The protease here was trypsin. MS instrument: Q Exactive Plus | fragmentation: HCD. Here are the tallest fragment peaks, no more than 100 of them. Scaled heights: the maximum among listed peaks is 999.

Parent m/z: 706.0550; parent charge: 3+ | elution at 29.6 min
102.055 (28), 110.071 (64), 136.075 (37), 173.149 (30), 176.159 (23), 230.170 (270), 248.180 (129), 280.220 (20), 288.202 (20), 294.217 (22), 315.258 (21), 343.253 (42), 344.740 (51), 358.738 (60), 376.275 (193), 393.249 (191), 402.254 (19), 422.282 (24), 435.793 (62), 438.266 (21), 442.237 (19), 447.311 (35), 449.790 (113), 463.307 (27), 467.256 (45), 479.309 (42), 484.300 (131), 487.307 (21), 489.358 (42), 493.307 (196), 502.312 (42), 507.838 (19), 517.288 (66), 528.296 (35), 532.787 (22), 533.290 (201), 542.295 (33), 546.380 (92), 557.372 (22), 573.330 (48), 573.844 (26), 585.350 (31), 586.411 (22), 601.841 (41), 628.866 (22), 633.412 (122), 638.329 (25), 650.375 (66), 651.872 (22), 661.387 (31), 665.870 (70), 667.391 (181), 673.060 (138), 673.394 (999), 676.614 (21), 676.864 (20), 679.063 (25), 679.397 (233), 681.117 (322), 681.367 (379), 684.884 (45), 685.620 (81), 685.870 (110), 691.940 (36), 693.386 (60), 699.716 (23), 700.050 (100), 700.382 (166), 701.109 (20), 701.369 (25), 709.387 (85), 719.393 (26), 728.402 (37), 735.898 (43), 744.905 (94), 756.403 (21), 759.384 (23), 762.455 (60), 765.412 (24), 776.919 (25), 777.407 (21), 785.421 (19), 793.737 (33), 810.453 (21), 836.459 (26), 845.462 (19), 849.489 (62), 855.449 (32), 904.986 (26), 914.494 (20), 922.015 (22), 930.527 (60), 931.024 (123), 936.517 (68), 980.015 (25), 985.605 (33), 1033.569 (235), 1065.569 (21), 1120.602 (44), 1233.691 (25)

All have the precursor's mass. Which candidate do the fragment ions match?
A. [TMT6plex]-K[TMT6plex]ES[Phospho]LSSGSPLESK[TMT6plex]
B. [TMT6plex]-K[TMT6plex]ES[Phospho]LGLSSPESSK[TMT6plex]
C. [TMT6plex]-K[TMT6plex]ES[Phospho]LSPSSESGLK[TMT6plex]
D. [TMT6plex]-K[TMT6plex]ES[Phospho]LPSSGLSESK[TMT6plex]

C, namely [TMT6plex]-K[TMT6plex]ES[Phospho]LSPSSESGLK[TMT6plex]. Matched b and y ion counts: 10 for A, 8 for B, 15 for C and 10 for D.

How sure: confident, 99%
Peak annotations: {"precursor-H3PO4+++": 673.394, "whole tag": 230.170, "y8+": 1033.569, "b5-H2O++": 533.290, "b5-H3PO4++": 493.307, "y1+": 376.275, "b3-H3PO4++": 393.249, "precursor-NH3+++": 700.382, "y4+": 633.412, "b4-H3PO4++": 449.790, "precursor-H2O+++": 700.050, "y3+": 546.380, "y7+": 936.517, "y8++": 517.288, "y6+": 849.489, "b2++": 358.738, "y5+": 762.455, "b9-H3PO4++": 693.386, "y9+": 1120.602, "y2+": 489.358, "b5++": 542.295, "b5-H3PO4+": 985.605, "b7-H3PO4++": 585.350, "immonium E": 102.055, "y10+": 1233.691, "b11-H3PO4++": 765.412, "b8-H3PO4++": 628.866, "b1++": 294.217, "b5-H2O+": 1065.569, "b3++": 442.237}